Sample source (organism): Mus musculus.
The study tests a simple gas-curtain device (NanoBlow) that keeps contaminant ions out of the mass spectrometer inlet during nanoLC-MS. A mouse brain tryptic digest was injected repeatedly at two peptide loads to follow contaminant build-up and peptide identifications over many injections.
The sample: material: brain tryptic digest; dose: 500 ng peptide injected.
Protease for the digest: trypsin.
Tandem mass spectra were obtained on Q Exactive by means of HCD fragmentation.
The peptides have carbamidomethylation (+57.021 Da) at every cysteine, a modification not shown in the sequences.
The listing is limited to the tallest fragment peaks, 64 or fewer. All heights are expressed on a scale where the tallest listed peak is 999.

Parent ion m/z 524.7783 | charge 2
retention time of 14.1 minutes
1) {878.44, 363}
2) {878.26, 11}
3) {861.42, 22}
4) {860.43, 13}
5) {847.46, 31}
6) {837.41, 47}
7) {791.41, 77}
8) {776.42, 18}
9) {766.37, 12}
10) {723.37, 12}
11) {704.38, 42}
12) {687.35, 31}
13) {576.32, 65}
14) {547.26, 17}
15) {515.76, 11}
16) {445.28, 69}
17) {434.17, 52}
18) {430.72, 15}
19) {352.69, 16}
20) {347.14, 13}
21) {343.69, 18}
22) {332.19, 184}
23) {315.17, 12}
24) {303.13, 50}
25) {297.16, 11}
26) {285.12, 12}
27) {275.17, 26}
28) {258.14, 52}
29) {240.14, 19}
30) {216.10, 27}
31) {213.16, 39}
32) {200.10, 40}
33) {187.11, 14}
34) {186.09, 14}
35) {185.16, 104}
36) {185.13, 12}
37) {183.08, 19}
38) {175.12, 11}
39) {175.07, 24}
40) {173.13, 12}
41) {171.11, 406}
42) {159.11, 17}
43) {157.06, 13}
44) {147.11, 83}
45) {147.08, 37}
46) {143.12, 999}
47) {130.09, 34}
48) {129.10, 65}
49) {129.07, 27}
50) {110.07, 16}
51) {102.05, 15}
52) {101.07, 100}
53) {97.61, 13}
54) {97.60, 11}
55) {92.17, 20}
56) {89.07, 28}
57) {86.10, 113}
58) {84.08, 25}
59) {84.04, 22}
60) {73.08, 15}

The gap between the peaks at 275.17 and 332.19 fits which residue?
A difference of 57.02 is observed; it matches glycine (G), residue mass 57.02.

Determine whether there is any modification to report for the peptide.
None to report.

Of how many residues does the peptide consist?
Residues: 10.

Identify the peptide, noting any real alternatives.
AVSSQMIGQK
Posterior probability: 99%

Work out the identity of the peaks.
84.04 [imm Q-NH3]; 84.08 [imm K-NH3]; 86.10 [imm L/I]; 101.07 [imm Q]; 129.10 [y1-H2O]; 130.09 [y1-NH3]; 143.12 [a2]; 147.08 [int SS-CO]; 147.11 [y1]; 157.06 [int SS-H2O]; 159.11 [int VS-CO]; 171.11 [b2]; 175.07 [int SS]; 186.09 [int GQ]; 187.11 [int VS]; 216.10 [int SQ]; 240.14 [b3-H2O]; 258.14 [b3]; 275.17 [y2]; 285.12 [int SSQ-H2O]; 303.13 [int SSQ]; 315.17 [y3-NH3]; 332.19 [y3]; 347.14 [int SQM]; 352.69 [y6(2+)]; 430.72 [y8-H2O(2+)]; 434.17 [int SSQM]; 445.28 [y4]; 576.32 [y5]; 687.35 [y6-NH3]; 704.38 [y6]; 791.41 [y7]; 860.43 [y8-H2O]; 878.44 [y8]

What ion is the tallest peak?
That peak, m/z 143.12, is a2: the first 2 residues (AV), charge 1+, minus CO.

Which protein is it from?
Succinate--CoA ligase [ADP-forming] subunit beta, mitochondrial (Sucla2, Q9Z2I9), residues 130 to 139.